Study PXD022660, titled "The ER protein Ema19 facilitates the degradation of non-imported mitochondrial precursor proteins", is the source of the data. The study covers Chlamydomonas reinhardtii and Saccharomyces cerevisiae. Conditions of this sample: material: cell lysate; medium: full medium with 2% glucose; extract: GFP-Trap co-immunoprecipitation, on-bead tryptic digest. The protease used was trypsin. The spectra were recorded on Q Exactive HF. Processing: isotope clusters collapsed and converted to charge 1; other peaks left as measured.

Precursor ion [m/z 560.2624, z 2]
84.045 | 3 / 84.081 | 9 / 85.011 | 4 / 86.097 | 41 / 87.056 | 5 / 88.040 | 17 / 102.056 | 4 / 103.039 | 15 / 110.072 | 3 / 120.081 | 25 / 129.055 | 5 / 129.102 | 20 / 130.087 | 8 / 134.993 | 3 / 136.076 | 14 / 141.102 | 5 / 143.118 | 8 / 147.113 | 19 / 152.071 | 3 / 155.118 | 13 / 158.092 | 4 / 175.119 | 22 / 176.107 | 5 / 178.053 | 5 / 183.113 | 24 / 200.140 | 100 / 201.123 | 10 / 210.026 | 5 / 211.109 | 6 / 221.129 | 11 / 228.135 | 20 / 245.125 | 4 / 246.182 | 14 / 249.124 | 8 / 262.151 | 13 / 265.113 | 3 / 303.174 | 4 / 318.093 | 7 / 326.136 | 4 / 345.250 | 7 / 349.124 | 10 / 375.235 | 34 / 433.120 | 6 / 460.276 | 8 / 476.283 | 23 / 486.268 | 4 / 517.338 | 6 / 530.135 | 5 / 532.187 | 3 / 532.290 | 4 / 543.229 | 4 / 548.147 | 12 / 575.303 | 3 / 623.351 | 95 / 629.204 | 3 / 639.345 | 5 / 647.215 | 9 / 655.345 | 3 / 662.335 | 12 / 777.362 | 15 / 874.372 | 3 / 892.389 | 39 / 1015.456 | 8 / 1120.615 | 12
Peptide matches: {"NLDDSDDVVK": 0.99}
PTMs: none; Error: +1.0 ppm; Share of listed intensity explained: 44%; Bond coverage: 8 of 9; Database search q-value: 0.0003; Protein: CTP synthase 2 (URA8, P38627); Position in protein: 296-305; Taxon: Saccharomyces cerevisiae; Order taken from the database: N1-L2
Ion assignments: imm K-NH3 at 84.081; imm L/I at 86.097; a1 at 87.056; imm D at 88.040; y1-H2O at 129.102; y1-NH3 at 130.087; y1 at 147.113; a2 at 200.140; b2-NH3 at 211.109; b2 at 228.135; y2 at 246.182; int DDS at 318.093; b3-NH3 at 326.136; y3 at 345.250; int DDSD at 433.120; y4 at 460.276; y5 at 575.303; y6 at 662.335; y7 at 777.362; y8-H2O at 874.372; y8 at 892.389